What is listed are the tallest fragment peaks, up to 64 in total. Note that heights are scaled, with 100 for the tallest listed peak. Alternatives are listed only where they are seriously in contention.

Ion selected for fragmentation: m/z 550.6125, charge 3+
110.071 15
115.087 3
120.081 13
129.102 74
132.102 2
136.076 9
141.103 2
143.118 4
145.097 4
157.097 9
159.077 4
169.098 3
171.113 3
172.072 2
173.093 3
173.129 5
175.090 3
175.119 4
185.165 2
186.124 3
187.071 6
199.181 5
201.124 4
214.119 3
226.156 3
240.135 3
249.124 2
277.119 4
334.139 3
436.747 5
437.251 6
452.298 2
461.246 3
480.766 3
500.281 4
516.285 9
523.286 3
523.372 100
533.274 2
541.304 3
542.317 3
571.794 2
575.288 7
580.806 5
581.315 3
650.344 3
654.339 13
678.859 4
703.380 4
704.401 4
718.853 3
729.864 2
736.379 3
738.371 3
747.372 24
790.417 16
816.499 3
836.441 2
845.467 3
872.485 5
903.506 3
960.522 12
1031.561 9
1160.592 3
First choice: GVGEFEAGISKNGQTR
Probability: 99%
Chemical formula: C69H112N22O25
Calculated mass: 1648.8169 Da
Precursor error: -0.7 ppm
Bonds covered: 12 of 15
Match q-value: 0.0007
Observed mass: 1648.816 Da
Annotated peaks: 120.081 = imm F, 129.102 = a2, 143.118 = int GI-CO, 157.097 = b2, 159.077 = int GE-CO, 171.113 = int GI, 172.072 = int NG, 173.129 = int IS-CO, 175.119 = y1, 186.124 = a3, 187.071 = int GE, 201.124 = int IS, 214.119 = b3, 249.124 = int EF-CO, 277.119 = int EF, 334.139 = int GEF, 461.246 = y4, 480.766 = y9 2+, 516.285 = y10 2+, 571.794 = y11-H2O 2+, 575.288 = y5, 580.806 = y11 2+, 654.339 = y12 2+, 703.380 = y6, 718.853 = y13 2+, 747.372 = y14 2+, 790.417 = y7, 903.506 = y8, 960.522 = y9, 1031.561 = y10, 1160.592 = y11

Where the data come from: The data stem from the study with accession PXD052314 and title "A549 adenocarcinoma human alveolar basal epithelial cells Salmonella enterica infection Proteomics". The study's record names Escherichia coli and Homo sapiens. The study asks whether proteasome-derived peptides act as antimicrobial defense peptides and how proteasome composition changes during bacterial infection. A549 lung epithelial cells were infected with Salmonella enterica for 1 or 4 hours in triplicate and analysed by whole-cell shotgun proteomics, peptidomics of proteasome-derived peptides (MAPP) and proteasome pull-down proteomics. Experimental condition: strain: A549; material: cells. A protease was not used on the sample before the peptides were measured. Spectra from Orbitrap Exploris 480, fragmentation method HCD.